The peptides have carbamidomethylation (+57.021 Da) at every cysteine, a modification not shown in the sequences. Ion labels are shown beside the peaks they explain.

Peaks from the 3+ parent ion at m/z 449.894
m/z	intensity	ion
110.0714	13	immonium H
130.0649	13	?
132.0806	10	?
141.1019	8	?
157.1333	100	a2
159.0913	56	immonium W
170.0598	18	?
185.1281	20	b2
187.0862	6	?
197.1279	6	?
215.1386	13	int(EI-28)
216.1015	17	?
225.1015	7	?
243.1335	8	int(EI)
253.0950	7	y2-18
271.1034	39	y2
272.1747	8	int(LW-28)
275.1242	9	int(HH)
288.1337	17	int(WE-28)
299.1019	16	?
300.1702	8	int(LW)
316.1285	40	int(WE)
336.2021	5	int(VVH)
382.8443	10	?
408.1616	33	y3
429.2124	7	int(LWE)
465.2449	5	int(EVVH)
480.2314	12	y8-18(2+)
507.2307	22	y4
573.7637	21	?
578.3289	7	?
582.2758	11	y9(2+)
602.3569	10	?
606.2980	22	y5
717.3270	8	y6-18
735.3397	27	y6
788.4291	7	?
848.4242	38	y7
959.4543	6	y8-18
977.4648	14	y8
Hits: {"ALWEIEVVHHD": "99%"}
PTMs: none; Chemical formula: C62H90N16O18; Calculated mass: 1346.6619 Da; Backbone bonds with an ion: 8 of 10; Protein match: Inositol 1,4,5-trisphosphate-gated calcium channel ITPR2 (ITPR2, Q14571); Position in protein: 280-290; Measured neutral mass: 1346.660 Da; Order not fixed by the main ion series: A1-L2, H10-D11

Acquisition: The sample was sourced from Homo sapiens. Precursor fragmentation: HCD.